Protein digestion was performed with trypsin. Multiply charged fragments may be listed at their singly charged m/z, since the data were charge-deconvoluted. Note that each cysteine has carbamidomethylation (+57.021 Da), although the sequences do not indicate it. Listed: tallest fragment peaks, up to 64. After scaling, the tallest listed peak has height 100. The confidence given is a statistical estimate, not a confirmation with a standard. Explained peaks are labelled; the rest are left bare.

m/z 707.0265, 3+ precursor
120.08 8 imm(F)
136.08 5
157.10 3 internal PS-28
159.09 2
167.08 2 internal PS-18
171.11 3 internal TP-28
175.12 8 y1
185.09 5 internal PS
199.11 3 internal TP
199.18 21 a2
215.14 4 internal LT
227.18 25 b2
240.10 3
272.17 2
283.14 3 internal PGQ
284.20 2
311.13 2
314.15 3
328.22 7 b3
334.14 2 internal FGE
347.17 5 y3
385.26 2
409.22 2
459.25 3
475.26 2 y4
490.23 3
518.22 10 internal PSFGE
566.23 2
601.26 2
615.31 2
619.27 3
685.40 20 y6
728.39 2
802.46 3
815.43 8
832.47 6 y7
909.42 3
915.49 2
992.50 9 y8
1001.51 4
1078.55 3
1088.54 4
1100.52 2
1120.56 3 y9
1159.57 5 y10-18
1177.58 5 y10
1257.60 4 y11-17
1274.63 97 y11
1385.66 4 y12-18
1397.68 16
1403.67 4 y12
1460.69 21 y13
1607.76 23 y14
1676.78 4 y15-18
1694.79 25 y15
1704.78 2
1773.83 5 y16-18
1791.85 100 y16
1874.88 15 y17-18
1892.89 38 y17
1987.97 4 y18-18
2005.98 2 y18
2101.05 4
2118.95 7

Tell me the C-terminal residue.
R = arginine.

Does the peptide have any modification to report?
No, there is none to report.

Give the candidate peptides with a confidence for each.
ILTPSFGEPGQCFPLKGDR, high, 99%